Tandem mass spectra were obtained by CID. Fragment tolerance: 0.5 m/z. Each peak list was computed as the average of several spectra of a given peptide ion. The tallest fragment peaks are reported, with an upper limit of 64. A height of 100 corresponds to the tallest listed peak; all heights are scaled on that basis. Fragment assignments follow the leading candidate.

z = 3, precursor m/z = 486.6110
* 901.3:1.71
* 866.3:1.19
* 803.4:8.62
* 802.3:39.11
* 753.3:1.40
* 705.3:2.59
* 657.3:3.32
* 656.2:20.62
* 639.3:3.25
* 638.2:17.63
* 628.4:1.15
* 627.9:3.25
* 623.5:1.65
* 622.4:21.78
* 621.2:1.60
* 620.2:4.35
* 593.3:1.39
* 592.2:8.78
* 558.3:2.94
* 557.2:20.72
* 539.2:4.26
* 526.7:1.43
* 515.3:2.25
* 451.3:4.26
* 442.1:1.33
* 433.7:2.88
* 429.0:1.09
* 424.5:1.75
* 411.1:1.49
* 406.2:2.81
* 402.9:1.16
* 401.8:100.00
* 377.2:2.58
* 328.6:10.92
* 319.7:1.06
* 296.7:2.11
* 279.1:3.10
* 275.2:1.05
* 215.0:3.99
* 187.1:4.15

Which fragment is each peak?
406.2 y4; 592.2 y5; 296.7 y5++; 705.3 y6; 802.3 y7; 401.8 y7++; 451.3 y8++; 515.3 y9++; 622.4 y11++; 215.0 b2; 557.2 b5; 279.1 b5++; 328.6 b6++; 753.3 b7; 377.2 b7++; 433.7 b8++; 627.9 b11++; 539.2 b5-H2O; 638.2 b6-H2O; 656.2 b6 or b12++; 558.3 b5 isotope; 593.3 y5 isotope; 803.4 y7 isotope

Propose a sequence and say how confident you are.
TITIQVPLWMAGK
Confidence in the match: high, 99%

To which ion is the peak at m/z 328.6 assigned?
The signal at m/z 328.6 is annotated b6++: the first 6 residues (TITIQV), charge 2+.